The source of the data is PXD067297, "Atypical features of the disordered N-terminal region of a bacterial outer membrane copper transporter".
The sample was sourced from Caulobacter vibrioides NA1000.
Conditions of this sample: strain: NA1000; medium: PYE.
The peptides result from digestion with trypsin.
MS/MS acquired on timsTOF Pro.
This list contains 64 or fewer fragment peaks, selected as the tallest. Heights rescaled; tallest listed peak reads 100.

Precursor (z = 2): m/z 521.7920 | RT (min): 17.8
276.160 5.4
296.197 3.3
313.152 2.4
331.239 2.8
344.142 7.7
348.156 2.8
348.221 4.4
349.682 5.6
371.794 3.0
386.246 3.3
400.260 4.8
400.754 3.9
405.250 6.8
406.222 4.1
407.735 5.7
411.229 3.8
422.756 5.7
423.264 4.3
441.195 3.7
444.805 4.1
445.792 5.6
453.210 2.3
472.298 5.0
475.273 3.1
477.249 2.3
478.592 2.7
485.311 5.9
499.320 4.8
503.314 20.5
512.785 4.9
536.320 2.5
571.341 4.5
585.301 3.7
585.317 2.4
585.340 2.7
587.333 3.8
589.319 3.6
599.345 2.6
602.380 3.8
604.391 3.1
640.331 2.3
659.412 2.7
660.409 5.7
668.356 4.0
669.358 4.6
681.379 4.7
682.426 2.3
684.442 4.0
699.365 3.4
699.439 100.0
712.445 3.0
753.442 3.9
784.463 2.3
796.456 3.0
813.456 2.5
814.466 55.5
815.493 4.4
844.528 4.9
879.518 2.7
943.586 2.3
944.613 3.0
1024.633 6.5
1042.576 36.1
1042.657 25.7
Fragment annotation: 276.160: y2; 503.314: y4; 602.380: y5; 699.439: y6; 814.466: y7; 407.735: y7(2+); 344.142: b3; 441.195: b4; 386.246: y3-18; 485.311: y4-18; 682.426: y6-17; 796.456: y7-18; 512.785: parent-18(2+); 1042.576: parent; 296.197: internal PVV
Candidate: DIDPVVKEK, 99%
Formula: C46H79N11O16
Bonds covered: 5 of 8
From protein: Phosphonates-binding protein (CCNA_00367, A0A0H3C4D8)
Residues: 241-249
Order not shown by the fragments: D1-I2, V6-K7, E8-K9